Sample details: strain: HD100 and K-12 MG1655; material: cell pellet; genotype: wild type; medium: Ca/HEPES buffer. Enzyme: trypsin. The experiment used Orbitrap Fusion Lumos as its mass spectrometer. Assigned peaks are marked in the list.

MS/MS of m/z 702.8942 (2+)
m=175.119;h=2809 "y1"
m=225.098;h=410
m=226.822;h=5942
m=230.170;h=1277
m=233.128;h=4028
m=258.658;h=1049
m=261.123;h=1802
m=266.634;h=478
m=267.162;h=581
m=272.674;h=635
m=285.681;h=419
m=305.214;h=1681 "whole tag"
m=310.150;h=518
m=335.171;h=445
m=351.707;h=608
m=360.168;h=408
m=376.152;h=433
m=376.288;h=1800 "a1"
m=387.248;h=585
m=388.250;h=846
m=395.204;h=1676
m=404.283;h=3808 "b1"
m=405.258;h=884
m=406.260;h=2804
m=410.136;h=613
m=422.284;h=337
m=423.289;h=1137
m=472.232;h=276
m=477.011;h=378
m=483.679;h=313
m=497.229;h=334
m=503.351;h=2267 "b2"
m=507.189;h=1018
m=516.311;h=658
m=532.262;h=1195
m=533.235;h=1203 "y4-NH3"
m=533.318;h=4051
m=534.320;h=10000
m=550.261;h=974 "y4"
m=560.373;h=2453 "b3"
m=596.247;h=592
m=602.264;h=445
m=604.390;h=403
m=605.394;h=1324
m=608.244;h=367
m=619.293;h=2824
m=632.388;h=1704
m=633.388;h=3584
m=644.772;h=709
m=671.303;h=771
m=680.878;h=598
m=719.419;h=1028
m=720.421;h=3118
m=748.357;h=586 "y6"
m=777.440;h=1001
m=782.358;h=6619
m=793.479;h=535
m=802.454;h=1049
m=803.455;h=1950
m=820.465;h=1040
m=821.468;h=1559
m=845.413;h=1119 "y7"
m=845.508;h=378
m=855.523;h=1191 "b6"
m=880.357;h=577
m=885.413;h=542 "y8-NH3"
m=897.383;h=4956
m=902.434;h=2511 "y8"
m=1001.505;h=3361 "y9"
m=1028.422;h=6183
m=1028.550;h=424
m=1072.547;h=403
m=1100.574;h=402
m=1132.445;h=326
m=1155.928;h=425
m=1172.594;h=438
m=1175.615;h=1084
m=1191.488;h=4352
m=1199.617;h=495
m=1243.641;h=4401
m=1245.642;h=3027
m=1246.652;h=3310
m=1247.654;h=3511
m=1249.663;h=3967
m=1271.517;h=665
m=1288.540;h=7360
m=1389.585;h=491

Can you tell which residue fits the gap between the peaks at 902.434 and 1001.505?
The two peaks differ by 99.071; this matches valine (V), residue mass 99.068.

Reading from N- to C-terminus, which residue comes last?
Arginine, i.e. R.

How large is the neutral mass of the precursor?
M = (m/z − 1.00728) × 2 = 1403.774 Da.

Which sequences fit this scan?
1. (tmtpro)-VVGPPTPYDR (confidence 99%)
Probably co-isolated: (tmtpro)-TQVSTPYMDYSHGYR, 3+, precursor 703.67. Ions: 395.204 is y3, 532.262 is y4, 534.320 is b2, 619.293 is y5, 633.388 is b3, 720.421 is b4, 782.358 is y6, 821.468 is b5, 897.383 is y7, 1028.422 is y8, 1191.488 is y9, 1288.540 is y10, 1389.585 is y11